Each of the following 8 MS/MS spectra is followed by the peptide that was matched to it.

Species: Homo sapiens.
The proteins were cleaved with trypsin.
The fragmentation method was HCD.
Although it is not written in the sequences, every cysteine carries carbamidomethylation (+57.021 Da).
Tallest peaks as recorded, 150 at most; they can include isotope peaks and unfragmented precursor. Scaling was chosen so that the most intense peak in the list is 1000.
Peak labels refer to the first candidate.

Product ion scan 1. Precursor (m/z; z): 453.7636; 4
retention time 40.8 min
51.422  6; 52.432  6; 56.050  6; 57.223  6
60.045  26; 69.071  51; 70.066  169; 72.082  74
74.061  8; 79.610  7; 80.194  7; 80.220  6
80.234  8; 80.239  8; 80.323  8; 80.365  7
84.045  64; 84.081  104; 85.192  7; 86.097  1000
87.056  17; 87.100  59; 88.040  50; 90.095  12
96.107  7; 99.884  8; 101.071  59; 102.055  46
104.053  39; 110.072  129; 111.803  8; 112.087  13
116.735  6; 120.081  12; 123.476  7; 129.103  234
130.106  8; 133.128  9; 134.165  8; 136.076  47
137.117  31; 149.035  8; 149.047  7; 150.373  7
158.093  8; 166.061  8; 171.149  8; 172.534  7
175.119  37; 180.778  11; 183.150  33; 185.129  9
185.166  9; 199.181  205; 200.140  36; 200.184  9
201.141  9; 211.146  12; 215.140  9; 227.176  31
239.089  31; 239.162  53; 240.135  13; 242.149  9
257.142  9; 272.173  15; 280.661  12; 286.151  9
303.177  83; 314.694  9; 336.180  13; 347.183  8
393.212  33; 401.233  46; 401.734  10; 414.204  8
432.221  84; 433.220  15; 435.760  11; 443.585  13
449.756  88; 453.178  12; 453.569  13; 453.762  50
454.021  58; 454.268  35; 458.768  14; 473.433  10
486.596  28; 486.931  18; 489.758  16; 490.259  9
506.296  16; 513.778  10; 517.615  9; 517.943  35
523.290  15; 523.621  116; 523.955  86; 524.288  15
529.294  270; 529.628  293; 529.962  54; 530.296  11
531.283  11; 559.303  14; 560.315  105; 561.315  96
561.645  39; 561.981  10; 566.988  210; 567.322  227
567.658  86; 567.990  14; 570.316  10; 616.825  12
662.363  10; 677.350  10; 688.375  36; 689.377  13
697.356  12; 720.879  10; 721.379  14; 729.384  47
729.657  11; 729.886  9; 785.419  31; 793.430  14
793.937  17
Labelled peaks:
| m/z | ion |
|---|---|
| 175.12 | y1 +R |
| 303.18 | y2 +Q |
| 432.22 | y3 +E |
| 560.32 | y4 +K |
| 280.66 | y4^2+ |
| 688.38 | y5 +Q |
| 401.23 | y6^2+ +L |
| 443.59 | y10^3+ |
| 729.38 | y11^2+ +E |
| 486.60 | y11^3+ |
| 793.43 | y12^2+ +K |
| 529.29 | y12^3+ |
| 566.99 | y13^3+ +I |
| 227.18 | b2 +II |
| 506.30 | b8^2+ |
| 158.09 | y1-NH3 |
| 286.15 | y2-NH3 |
| 336.18 | y5-NH3^2+ |
| 513.78 | y8-NH3^2+ |
| 720.88 | y11-NH3^2+ |
| 199.18 | a2 |
| 453.76 | precursor^4+ |
| 242.15 | internal LQ |
| 84.05 | immonium E-H2O |
| 84.08 | immonium K-NH3 |
| 86.10 | immonium L/I |
| 101.07 | immonium Q |
| 102.06 | immonium E |
| 112.09 | immonium R-NH3 |
| 87.10 | immonium L/I 13C |
| 200.18 | a2 13C |
| 401.73 | y6^2+ 13C |
| 486.93 | y11^3+ 13C |
| 529.63 | y12^3+ 13C |
| 529.96 | y12^3+ 13C2 |
| 530.30 | y12^3+ 13C3 |
| 567.32 | y13^3+ 13C |
| 567.66 | y13^3+ 13C2 |
| 567.99 | y13^3+ 13C3 |
| 689.38 | y5 13C |
| 721.38 | y11-NH3^2+ 13C |
| 729.89 | y11^2+ 13C |
| 793.94 | y12^2+ 13C |
Ranked matches:
1) IIKERELELQKEQR - high, 99%
Elemental formula: C78H138N24O25
Calculated monoisotopic mass: 1811.0265 Da
Explained intensity: 61%
Source protein: Spectrin alpha chain, non-erythrocytic 1 (SPTAN1, Q13813)
Neutral mass: 1811.025 Da

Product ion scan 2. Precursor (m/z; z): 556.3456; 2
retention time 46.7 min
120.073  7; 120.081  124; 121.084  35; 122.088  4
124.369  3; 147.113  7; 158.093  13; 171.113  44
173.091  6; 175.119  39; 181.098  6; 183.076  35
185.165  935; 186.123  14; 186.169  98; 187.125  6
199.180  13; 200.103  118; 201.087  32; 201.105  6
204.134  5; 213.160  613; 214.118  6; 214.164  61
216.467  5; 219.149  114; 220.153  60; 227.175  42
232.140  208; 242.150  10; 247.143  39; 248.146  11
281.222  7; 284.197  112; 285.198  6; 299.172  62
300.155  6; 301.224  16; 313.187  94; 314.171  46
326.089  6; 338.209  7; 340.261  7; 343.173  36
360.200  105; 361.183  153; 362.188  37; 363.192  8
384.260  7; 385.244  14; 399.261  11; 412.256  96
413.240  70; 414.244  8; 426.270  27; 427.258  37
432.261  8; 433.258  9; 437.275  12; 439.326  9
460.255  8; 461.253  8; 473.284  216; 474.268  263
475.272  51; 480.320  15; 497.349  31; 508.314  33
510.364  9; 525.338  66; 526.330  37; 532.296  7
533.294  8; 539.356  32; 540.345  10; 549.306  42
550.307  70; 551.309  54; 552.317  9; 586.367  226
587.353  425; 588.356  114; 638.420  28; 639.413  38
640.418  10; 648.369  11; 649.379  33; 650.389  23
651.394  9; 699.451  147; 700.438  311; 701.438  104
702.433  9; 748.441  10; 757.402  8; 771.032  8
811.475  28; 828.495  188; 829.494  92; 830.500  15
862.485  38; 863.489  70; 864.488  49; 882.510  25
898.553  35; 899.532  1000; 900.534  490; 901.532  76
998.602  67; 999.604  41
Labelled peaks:
| m/z | ion |
|---|---|
| 175.12 | y1 +R |
| 232.14 | y2 +G |
| 361.18 | y3 +Q[+0.9840] |
| 474.27 | y4 +I |
| 587.35 | y5 +L |
| 700.44 | y6 +L |
| 828.50 | y7 +Q |
| 899.53 | y8 +A |
| 998.60 | y9 +V |
| 213.16 | b2 +IV |
| 284.20 | b3 +A |
| 412.26 | b4 +Q |
| 525.34 | b5 +L |
| 638.42 | b6 +L |
| 158.09 | y1-NH3 |
| 343.17 | y3-H2O |
| 811.48 | y7-NH3 |
| 882.51 | y8-NH3 |
| 508.31 | b5-NH3 |
| 185.17 | a2 |
| 384.26 | a4 |
| 497.35 | a5 |
| 171.11 | internal VA |
| 199.18 | internal LL-CO |
| 200.10 | internal AQ |
| 227.18 | internal LL |
| 242.15 | internal QL |
| 299.17 | internal VAQ |
| 300.16 | internal IQ[+0.9840]G |
| 313.19 | internal AQL |
| 340.26 | internal LLI |
| 413.24 | internal LIQ[+0.9840]G |
| 426.27 | internal AQLL |
| 186.17 | a2 13C |
| 201.11 | internal AQ 13C |
| 214.16 | b2 13C |
| 285.20 | b3 13C |
| 362.19 | y3 13C |
| 363.19 | y3 13C2 |
| 414.24 | internal LIQ[+0.9840]G 13C |
| 475.27 | y4 13C |
| 588.36 | y5 13C |
| 701.44 | y6 13C |
| 829.49 | y7 13C |
| 830.50 | y7 13C2 |
| 900.53 | y8 13C |
| 901.53 | y8 13C2 |
| 999.60 | y9 13C |
Ranked matches:
1) IVAQLLIQ[+0.9840]GR - fairly high, 90%
2) IVAQ[+0.9840]LLIQGR - very low, 5%
Localization is not certain.
Elemental formula: C50H90N14O14
Calculated monoisotopic mass: 1110.6761 Da
Explained intensity: 76%
Source protein: HSPB1-associated protein 1 (HSPBAP1, Q96EW2)
Neutral mass: 1110.677 Da

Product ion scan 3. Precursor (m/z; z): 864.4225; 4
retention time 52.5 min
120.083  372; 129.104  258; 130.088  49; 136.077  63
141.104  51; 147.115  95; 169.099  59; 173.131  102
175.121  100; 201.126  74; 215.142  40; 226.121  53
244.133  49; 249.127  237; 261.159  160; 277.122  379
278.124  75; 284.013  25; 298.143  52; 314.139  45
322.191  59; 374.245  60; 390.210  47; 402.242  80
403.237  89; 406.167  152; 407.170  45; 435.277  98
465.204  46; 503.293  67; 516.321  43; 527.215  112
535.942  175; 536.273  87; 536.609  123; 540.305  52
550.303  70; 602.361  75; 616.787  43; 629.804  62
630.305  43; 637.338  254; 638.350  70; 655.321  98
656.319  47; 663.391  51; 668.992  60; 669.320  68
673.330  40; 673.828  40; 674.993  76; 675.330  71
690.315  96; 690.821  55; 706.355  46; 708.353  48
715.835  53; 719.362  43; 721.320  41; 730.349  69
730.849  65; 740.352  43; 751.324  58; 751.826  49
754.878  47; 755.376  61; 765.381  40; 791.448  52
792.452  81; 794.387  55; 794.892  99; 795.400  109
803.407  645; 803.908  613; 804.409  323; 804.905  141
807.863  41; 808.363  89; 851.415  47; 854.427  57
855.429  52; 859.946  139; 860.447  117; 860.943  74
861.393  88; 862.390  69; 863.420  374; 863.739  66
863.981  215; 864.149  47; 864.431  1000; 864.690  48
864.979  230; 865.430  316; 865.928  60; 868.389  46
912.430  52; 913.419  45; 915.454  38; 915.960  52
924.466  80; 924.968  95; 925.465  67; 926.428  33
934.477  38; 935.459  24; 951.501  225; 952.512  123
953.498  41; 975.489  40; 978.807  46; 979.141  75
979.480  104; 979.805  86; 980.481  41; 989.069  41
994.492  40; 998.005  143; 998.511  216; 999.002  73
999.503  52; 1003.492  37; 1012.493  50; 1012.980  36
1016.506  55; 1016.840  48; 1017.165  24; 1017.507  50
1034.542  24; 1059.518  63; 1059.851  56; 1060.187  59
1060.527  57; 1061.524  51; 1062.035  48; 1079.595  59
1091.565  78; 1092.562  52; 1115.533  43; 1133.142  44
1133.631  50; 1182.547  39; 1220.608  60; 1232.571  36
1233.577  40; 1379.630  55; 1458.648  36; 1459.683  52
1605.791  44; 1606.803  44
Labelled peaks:
| m/z | ion |
|---|---|
| 147.12 | y1 +K |
| 261.16 | y2 +N |
| 374.25 | y3 +I |
| 503.29 | y4 +E |
| 602.36 | y5 +V |
| 951.50 | y8 +PHD |
| 1079.60 | y9 +K |
| 540.31 | y9^2+ |
| 719.36 | y12^2+ +END |
| 754.88 | y13^2+ +A |
| 1605.79 | y14 +P |
| 803.41 | y14^2+ |
| 535.94 | y14^3+ |
| 859.95 | y15^2+ +L |
| 924.47 | y16^2+ +E |
| 998.01 | y17^2+ +F |
| 673.33 | b17^3+ |
| 129.10 | y1-H2O |
| 130.09 | y1-NH3 |
| 244.13 | y2-NH3 |
| 934.48 | y8-NH3 |
| 794.39 | y14-H2O^2+ |
| 794.89 | y14-NH3^2+ |
| 915.45 | y16-H2O^2+ |
| 915.96 | y16-NH3^2+ |
| 795.40 | b13-H2O^2+ |
| 314.14 | a3 |
| 864.43 | precursor^4+ |
| 298.14 | internal PAE |
| 390.21 | internal FEL |
| 527.22 | internal PAEND |
| 120.08 | immonium F |
| 536.27 | y14^3+ 13C |
| 536.61 | y14^3+ 13C2 |
| 755.38 | y13^2+ 13C |
| 803.91 | y14^2+ 13C |
| 804.41 | y14^2+ 13C2 |
| 804.91 | y14^2+ 13C3 |
| 860.45 | y15^2+ 13C |
| 860.94 | y15^2+ 13C2 |
| 864.69 | precursor^4+ 13C |
| 924.97 | y16^2+ 13C |
| 925.47 | y16^2+ 13C2 |
| 952.51 | y8 13C |
| 998.51 | y17^2+ 13C |
| 1606.80 | y14 13C |
Ranked matches:
1) PEDLM[+15.9949]DSKLRCVFELPAENDKPHDVEINK - high, 98%
Elemental formula: C148H236N40O51S2
Calculated monoisotopic mass: 3453.6545 Da
Explained intensity: 47%
Source protein: Vesicle-associated membrane protein-associated protein B/C (VAPB, O95292)
Neutral mass: 3453.661 Da

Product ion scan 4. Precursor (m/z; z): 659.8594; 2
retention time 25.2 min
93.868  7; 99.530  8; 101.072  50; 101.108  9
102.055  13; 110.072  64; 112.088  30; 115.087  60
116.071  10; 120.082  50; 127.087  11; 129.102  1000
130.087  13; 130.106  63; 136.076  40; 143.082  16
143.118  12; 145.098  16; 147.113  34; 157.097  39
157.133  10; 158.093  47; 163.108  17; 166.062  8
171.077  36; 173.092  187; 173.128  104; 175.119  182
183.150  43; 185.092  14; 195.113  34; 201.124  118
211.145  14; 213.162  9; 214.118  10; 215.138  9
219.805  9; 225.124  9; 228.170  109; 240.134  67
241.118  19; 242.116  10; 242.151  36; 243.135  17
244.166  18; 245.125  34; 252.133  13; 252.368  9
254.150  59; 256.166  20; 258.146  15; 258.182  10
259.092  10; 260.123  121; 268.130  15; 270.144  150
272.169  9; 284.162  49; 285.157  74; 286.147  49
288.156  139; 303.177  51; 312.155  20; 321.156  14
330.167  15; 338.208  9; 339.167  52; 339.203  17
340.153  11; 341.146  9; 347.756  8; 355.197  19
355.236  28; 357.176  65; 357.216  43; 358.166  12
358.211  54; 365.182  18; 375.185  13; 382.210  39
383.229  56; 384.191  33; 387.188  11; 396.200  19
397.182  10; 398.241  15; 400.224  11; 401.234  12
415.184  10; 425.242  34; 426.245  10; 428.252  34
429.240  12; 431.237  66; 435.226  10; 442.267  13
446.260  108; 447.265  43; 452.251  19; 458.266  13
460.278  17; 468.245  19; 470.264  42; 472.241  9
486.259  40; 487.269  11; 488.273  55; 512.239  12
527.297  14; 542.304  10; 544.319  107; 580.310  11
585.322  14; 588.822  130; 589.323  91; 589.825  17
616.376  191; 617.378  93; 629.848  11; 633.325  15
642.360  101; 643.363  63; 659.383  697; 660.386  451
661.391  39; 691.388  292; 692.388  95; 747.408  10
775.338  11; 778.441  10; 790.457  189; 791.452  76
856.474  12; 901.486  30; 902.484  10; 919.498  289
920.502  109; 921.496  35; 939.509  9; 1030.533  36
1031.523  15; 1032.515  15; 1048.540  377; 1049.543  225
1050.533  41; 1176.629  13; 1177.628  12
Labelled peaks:
| m/z | ion |
|---|---|
| 175.12 | y1 +R |
| 303.18 | y2 +Q |
| 431.24 | y3 +Q |
| 544.32 | y4 +I |
| 691.39 | y5 +F |
| 790.46 | y6 +V |
| 919.50 | y7 +E |
| 1048.54 | y8 +E |
| 1176.63 | y9 +K |
| 588.82 | y9^2+ |
| 143.08 | b1 +[+43.0058]-V |
| 158.09 | y1-NH3 |
| 527.30 | y4-NH3 |
| 901.49 | y7-H2O |
| 1030.53 | y8-H2O |
| 1031.52 | y8-NH3 |
| 580.31 | y9-NH3^2+ |
| 254.15 | b2-NH3 |
| 382.21 | b3-H2O |
| 512.24 | b4-NH3 |
| 115.09 | a1 |
| 387.19 | internal KEE |
| 101.07 | immonium Q |
| 101.11 | immonium K |
| 102.06 | immonium E |
| 112.09 | immonium R-NH3 |
| 120.08 | immonium F |
| 589.32 | y9^2+ 13C |
| 589.83 | y9^2+ 13C2 |
| 692.39 | y5 13C |
| 902.48 | y7-H2O 13C |
| 920.50 | y7 13C |
| 1049.54 | y8 13C |
| 1177.63 | y9 13C |
Ranked matches:
1) [+43.0058]-VKEEVFIQQR - high, 99%
Elemental formula: C58H95N17O18
Calculated monoisotopic mass: 1317.7041 Da
Explained intensity: 32%
Source protein: von Willebrand factor (VWF, P04275)
Neutral mass: 1317.704 Da

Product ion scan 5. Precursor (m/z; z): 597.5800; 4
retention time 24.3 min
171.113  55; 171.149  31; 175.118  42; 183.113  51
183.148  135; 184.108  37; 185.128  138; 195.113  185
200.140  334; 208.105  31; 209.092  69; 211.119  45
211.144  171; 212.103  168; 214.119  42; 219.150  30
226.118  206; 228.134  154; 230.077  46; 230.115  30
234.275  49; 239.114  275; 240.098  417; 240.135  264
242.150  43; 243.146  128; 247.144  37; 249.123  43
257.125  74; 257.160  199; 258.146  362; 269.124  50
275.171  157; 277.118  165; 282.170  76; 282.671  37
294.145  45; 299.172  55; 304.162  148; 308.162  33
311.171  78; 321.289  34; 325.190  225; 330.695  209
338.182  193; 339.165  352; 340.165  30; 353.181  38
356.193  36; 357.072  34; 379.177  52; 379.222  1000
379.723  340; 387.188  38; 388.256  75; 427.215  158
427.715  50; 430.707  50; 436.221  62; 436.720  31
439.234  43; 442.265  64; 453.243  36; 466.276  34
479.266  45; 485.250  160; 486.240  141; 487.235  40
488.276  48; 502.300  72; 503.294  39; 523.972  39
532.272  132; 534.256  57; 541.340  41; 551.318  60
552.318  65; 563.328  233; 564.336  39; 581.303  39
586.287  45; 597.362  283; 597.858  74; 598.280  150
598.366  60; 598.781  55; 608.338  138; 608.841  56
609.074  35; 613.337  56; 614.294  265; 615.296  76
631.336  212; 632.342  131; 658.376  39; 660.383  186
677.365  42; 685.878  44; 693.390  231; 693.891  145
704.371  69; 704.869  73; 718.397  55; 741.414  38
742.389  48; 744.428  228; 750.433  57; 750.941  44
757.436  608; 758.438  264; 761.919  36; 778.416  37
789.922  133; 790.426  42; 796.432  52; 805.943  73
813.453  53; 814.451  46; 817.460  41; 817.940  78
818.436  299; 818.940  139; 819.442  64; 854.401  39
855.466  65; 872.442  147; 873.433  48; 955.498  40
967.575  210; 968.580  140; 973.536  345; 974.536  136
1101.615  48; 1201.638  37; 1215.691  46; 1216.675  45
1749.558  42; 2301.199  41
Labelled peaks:
| m/z | ion |
|---|---|
| 275.17 | y2 +QK |
| 388.26 | y3 +I |
| 502.30 | y4 +N |
| 631.34 | y5 +E |
| 744.43 | y6 +L |
| 973.54 | y8 +TQ |
| 1101.62 | y9 +K |
| 551.32 | y9^2+ |
| 1215.69 | y10 +N |
| 608.34 | y10^2+ |
| 693.39 | y12^2+ +AV |
| 257.13 | b2 +QQ |
| 356.19 | b3 +V |
| 257.16 | y2-H2O |
| 258.15 | y2-NH3 |
| 613.34 | y5-H2O |
| 855.47 | y7-NH3 |
| 741.41 | y13-NH3^2+ |
| 805.94 | y14-NH3^2+ |
| 239.11 | b2-H2O |
| 240.10 | b2-NH3 |
| 338.18 | b3-H2O |
| 339.17 | b3-NH3 |
| 485.25 | b4-H2O |
| 486.24 | b4-NH3 |
| 614.29 | b5-H2O |
| 742.39 | b6-H2O |
| 436.22 | b7-H2O^2+ |
| 813.45 | b14-H2O^2+ |
| 796.43 | precursor^3+ |
| 387.19 | internal EKE |
| 442.27 | internal KELA |
| 534.26 | internal FEKE |
| 340.17 | b3-NH3 13C |
| 436.72 | b7-H2O^2+ 13C |
| 608.84 | y10^2+ 13C |
| 615.30 | b5-H2O 13C |
| 632.34 | y5 13C |
| 693.89 | y12^2+ 13C |
| 974.54 | y8 13C |
Ranked matches:
1) QQVFEKELAVNKTQLENIQK - high, 99%
Elemental formula: C105H175N29O34
Calculated monoisotopic mass: 2386.2856 Da
Explained intensity: 34%
Source protein: Spectrin alpha chain, erythrocytic 1 (SPTA1, P02549)
Neutral mass: 2386.291 Da

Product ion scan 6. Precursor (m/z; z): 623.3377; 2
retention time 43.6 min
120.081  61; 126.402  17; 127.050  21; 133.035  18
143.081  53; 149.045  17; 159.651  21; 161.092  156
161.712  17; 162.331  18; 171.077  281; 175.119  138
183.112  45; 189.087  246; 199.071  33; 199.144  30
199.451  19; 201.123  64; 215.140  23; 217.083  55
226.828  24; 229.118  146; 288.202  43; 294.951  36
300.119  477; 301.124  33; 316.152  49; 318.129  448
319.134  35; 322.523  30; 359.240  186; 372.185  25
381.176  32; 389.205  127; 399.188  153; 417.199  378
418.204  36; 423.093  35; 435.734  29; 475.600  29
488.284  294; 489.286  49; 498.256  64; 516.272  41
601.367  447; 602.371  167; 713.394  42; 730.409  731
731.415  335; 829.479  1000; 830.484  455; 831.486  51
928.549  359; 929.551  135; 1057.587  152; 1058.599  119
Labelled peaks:
| m/z | ion |
|---|---|
| 175.12 | y1 +R |
| 288.20 | y2 +L |
| 359.24 | y3 +A |
| 488.28 | y4 +Q[+0.9840] |
| 601.37 | y5 +I |
| 730.41 | y6 +E |
| 829.48 | y7 +V |
| 928.55 | y8 +V |
| 1057.59 | y9 +E |
| 189.09 | b2 +TS |
| 318.13 | b3 +E |
| 417.20 | b4 +V |
| 516.27 | b5 +V |
| 171.08 | b2-H2O |
| 300.12 | b3-H2O |
| 399.19 | b4-H2O |
| 498.26 | b5-H2O |
| 161.09 | a2 |
| 389.21 | a4 |
| 199.07 | internal SE-H2O |
| 199.14 | internal VV |
| 201.12 | internal EV-CO |
| 217.08 | internal SE |
| 229.12 | internal EV |
| 316.15 | internal SEV |
| 301.12 | b3-H2O 13C |
| 319.13 | b3 13C |
| 418.20 | b4 13C |
| 489.29 | y4 13C |
| 602.37 | y5 13C |
| 731.42 | y6 13C |
| 830.48 | y7 13C |
| 831.49 | y7 13C2 |
| 929.55 | y8 13C |
| 1058.60 | y9 13C |
Ranked matches:
1) TSEVVEIQ[+0.9840]ALR - high, 99%
Elemental formula: C53H92N14O20
Calculated monoisotopic mass: 1244.6612 Da
Explained intensity: 92%
Source protein: HSPB1-associated protein 1 (HSPBAP1, Q96EW2)
Neutral mass: 1244.661 Da

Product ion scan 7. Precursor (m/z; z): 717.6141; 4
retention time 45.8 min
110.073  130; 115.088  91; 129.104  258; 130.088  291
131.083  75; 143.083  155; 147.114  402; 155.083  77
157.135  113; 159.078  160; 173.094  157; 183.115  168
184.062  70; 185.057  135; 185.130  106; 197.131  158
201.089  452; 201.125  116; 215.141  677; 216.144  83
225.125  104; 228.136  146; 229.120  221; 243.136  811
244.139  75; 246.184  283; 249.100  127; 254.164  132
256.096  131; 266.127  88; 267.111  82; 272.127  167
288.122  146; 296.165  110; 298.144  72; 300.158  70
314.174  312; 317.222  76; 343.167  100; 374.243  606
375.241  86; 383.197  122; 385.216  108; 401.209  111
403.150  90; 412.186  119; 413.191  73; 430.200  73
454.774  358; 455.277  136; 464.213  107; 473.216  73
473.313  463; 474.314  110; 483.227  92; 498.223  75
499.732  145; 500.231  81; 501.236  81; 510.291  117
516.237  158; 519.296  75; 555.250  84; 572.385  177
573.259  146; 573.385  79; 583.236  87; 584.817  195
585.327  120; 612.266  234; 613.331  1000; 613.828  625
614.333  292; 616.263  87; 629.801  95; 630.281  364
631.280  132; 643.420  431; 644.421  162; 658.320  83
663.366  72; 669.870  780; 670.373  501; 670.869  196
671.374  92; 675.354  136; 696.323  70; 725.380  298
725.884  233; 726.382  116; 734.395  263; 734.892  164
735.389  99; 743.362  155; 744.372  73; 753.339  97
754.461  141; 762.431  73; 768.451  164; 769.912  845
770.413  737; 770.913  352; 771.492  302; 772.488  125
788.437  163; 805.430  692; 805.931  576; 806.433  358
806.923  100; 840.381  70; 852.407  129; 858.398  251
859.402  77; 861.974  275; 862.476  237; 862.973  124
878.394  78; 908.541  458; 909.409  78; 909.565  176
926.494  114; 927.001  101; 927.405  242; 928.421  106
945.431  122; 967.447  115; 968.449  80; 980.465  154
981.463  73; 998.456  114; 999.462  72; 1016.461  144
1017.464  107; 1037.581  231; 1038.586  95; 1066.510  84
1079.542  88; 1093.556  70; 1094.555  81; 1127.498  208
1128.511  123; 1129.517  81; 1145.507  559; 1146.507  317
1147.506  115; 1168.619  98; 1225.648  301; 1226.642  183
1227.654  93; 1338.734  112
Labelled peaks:
| m/z | ion |
|---|---|
| 147.11 | y1 +K |
| 246.18 | y2 +V |
| 317.22 | y3 +A |
| 374.24 | y4 +G |
| 473.31 | y5 +V |
| 572.39 | y6 +V |
| 643.42 | y7 +A |
| 908.54 | y9 +HQ |
| 454.77 | y9^2+ |
| 1037.58 | y10 +E |
| 519.30 | y10^2+ |
| 1168.62 | y11 +M |
| 584.82 | y11^2+ |
| 1225.65 | y12 +G |
| 613.33 | y12^2+ |
| 1338.73 | y13 +L |
| 669.87 | y13^2+ |
| 734.40 | y14^2+ +E |
| 769.91 | y15^2+ +A |
| 805.43 | y16^2+ +A |
| 861.97 | y17^2+ +L |
| 926.49 | y18^2+ +E |
| 243.14 | b2 +LE |
| 314.17 | b3 +A |
| 401.21 | b4 +S |
| 516.24 | b5 +D |
| 573.26 | b6 +G |
| 630.28 | b7 +G |
| 743.36 | b8 +L |
| 858.40 | b9 +D |
| 945.43 | b10 +S |
| 1016.46 | b11 +A |
| 1145.51 | b12 +E |
| 129.10 | y1-H2O |
| 130.09 | y1-NH3 |
| 510.29 | y10-H2O^2+ |
| 225.13 | b2-H2O |
| 296.17 | b3-H2O |
| 383.20 | b4-H2O |
| 498.22 | b5-H2O |
| 555.25 | b6-H2O |
| 612.27 | b7-H2O |
| 840.38 | b9-H2O |
| 998.46 | b11-H2O |
| 1127.50 | b12-H2O |
| 215.14 | a2 |
| 115.09 | internal AA-CO |
| 131.08 | internal AS-CO |
| 143.08 | internal AA |
| 157.14 | internal LA-CO |
| 159.08 | internal AS |
| 173.09 | internal EA-CO |
| 185.13 | internal LA |
| 201.09 | internal EA |
| 201.13 | internal LD-CO |
| 228.14 | internal GGL |
| 229.12 | internal LD |
| 249.10 | internal EH-H2O |
| 266.13 | internal HQ |
| 267.11 | internal EH |
| 272.13 | internal AAE |
| 288.12 | internal EAS |
| 300.16 | internal ELG |
| 343.17 | internal DGGL |
| 403.15 | internal EASD |
| 110.07 | immonium H |
| 216.14 | a2 13C |
| 244.14 | b2 13C |
| 455.28 | y9^2+ 13C |
| 474.31 | y5 13C |
| 573.39 | y6 13C |
| 613.83 | y12^2+ 13C |
| 614.33 | y12^2+ 13C2 |
| 631.28 | b7 13C |
| 644.42 | y7 13C |
| 670.37 | y13^2+ 13C |
| 670.87 | y13^2+ 13C2 |
| 671.37 | y13^2+ 13C3 |
| 734.89 | y14^2+ 13C |
| 735.39 | y14^2+ 13C2 |
| 744.37 | b8 13C |
| 770.41 | y15^2+ 13C |
| 770.91 | y15^2+ 13C2 |
| 805.93 | y16^2+ 13C |
| 806.43 | y16^2+ 13C2 |
| 859.40 | b9 13C |
| 862.48 | y17^2+ 13C |
| 862.97 | y17^2+ 13C2 |
| 927.00 | y18^2+ 13C |
| 999.46 | b11-H2O 13C |
| 1017.46 | b11 13C |
| 1038.59 | y10 13C |
| 1128.51 | b12-H2O 13C |
| 1129.52 | b12-H2O 13C2 |
| 1146.51 | b12 13C |
| 1147.51 | b12 13C2 |
| 1226.64 | y12 13C |
| 1227.65 | y12 13C2 |
Ranked matches:
1) LEASDGGLDSAELAAELGMEHQAVVGAVK - high, 99%
Elemental formula: C121H199N33O45S
Calculated monoisotopic mass: 2866.4019 Da
Explained intensity: 79%
Source protein: Phenylalanine--tRNA ligase alpha subunit (FARSA, Q9Y285)
Neutral mass: 2866.427 Da

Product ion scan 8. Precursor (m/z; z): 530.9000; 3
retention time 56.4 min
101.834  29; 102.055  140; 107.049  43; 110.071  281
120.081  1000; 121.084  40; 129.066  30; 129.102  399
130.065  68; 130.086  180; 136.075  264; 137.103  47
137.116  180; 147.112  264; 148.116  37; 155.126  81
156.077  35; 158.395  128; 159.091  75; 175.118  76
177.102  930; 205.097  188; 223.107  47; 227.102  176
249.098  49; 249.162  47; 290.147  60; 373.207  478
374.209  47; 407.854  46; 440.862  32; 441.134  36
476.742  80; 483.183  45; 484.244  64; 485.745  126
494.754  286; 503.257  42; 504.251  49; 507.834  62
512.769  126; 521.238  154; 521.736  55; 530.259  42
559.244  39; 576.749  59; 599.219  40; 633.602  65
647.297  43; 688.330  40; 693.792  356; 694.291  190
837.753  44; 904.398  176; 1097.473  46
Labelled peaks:
| m/z | ion |
|---|---|
| 147.11 | y1 +K |
| 373.21 | y3 +PE |
| 688.33 | y5 +WE |
| 904.40 | y7 +N[+0.9840]T |
| 521.24 | y8^2+ +H |
| 693.79 | y11^2+ +SEE |
| 205.10 | b2 +GF |
| 129.10 | y1-H2O |
| 130.09 | y1-NH3 |
| 130.07 | y2-NH3^2+ |
| 484.24 | y4-H2O |
| 576.75 | y9-H2O^2+ |
| 177.10 | a2 |
| 227.10 | internal EP |
| 483.18 | internal SEEH |
| 102.06 | immonium E |
| 110.07 | immonium H |
| 120.08 | immonium F |
| 159.09 | immonium W |
| 121.08 | immonium F 13C |
| 148.12 | y1 13C |
| 374.21 | y3 13C |
| 521.74 | y8^2+ 13C |
| 694.29 | y11^2+ 13C |
Ranked matches:
1) GFSEEHN[+0.9840]TWEPEK - fairly high, 90%
Elemental formula: C70H95N17O26
Calculated monoisotopic mass: 1589.6634 Da
Explained intensity: 70%
Source protein: Chromobox protein homolog 5 (CBX5, P45973)
Neutral mass: 1589.678 Da